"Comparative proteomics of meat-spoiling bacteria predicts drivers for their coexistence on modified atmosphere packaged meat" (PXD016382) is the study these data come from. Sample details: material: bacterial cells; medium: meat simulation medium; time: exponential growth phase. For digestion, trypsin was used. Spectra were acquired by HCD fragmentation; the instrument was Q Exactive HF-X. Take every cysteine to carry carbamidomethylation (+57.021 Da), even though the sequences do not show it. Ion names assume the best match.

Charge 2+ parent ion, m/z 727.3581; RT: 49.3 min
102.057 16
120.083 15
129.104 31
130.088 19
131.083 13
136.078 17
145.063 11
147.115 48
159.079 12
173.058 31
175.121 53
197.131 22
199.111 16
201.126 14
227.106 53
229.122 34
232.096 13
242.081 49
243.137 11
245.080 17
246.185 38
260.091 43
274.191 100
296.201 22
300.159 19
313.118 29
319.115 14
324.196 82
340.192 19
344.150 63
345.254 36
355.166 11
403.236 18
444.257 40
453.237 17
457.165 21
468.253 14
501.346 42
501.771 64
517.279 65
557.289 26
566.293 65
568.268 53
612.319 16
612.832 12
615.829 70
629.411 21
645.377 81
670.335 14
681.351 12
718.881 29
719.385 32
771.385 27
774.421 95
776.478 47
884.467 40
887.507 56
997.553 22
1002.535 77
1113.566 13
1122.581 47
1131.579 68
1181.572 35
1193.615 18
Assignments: 147.115 is y1 | 670.335 is y5 | 771.385 is y6 | 884.467 is y7 | 997.553 is y8 | 612.319 is y10++ | 457.165 is b4 | 129.104 is y1-H2O | 130.088 is y1-NH3 | 102.057 is Imm-E | 136.078 is Imm-Y
Matches:
  DDPEILTYCISK | highly likely, 90%
Modifications: only the fixed ones
Monoisotopic mass: 1452.6806 Da
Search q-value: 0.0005
Observed mass: 1452.702 Da